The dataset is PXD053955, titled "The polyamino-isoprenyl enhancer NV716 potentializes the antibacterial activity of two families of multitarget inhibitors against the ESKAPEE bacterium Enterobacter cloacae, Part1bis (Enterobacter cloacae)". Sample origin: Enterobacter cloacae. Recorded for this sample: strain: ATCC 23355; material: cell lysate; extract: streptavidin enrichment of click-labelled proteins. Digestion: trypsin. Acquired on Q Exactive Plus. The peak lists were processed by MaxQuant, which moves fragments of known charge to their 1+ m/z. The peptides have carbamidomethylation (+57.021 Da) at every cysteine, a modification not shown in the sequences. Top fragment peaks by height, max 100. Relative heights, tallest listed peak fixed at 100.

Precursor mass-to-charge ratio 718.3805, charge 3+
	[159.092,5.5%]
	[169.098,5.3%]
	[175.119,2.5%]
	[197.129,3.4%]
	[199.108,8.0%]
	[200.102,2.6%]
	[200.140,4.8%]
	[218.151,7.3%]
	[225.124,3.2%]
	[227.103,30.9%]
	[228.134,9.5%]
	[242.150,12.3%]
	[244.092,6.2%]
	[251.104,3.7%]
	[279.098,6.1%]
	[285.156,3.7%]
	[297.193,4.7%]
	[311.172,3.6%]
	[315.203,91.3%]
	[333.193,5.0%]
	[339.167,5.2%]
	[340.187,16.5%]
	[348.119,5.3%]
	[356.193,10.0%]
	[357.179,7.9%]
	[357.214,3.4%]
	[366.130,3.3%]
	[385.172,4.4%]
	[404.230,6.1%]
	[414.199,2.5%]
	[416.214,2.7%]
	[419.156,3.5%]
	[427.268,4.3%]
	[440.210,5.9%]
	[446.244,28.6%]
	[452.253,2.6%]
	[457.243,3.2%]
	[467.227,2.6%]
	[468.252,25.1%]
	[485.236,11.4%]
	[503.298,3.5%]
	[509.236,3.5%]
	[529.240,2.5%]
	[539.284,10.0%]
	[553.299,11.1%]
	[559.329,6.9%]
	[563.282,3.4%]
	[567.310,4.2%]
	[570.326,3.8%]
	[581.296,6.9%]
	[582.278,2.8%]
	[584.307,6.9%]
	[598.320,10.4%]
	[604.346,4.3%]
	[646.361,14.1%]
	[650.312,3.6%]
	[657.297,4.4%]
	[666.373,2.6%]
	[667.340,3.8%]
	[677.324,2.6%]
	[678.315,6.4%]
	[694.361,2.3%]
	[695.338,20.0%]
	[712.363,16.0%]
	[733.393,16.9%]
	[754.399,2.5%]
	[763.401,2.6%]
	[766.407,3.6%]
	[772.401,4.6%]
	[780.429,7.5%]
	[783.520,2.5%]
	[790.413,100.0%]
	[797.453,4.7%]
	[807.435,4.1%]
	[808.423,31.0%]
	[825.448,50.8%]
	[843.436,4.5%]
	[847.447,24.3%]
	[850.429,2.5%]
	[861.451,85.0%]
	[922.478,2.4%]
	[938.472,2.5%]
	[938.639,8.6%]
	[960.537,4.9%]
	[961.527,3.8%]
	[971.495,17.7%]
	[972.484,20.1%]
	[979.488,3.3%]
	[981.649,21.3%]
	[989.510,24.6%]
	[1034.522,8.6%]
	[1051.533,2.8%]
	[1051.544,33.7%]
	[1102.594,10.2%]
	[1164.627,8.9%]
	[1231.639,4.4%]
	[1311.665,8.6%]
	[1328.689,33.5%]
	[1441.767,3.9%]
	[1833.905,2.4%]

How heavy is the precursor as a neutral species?
In daltons, 2152.120, from (m/z − 1.00728) × 3.

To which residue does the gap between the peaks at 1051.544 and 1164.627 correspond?
Gap: 113.083 | Match: leucine or isoleucine (L/I) | Residue mass: 113.084

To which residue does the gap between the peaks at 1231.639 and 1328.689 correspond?
Peak-to-peak difference 97.050; matches proline (P), residue mass 97.053.

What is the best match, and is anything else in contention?
AGLNEINLPELQAGSSIMPAK
ID confidence: firm
Alternatives: none found

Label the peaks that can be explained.
218.151: y2, 315.203: y3, 446.244: y4, 559.329: y5, 646.361: y6, 733.393: y7, 790.413: y8, 861.451: y9, 989.510: y10, 1102.594: y11, 1231.639: y12, 1328.689: y13, 1441.767: y14, 242.150: b3, 356.193: b4, 485.236: b5, 598.320: b6, 712.363: b7, 825.448: b8, 1051.544: b10, 1164.627: b11, 200.140: y2-18, 297.193: y3-18, 772.401: y8-18, 843.436: y9-18, 971.495: y10-18, 972.484: y10-17, 1311.665: y13-17, 339.167: b4-17, 467.227: b5-18, 581.296: b6-17, 695.338: b7-17, 807.435: b8-18, 808.423: b8-17, 1034.522: b10-17, 457.243: a5, 570.326: a6, 797.453: a8, 169.098: PA internal, 199.108: PE-28 internal, 200.102: QA internal, 227.103: PE internal, 228.134: LN internal, 244.092: NE internal, 285.156: GLN internal, 340.187: LPE internal, 357.179: LNE internal, 414.199: GLNE internal, 539.284: PELQA internal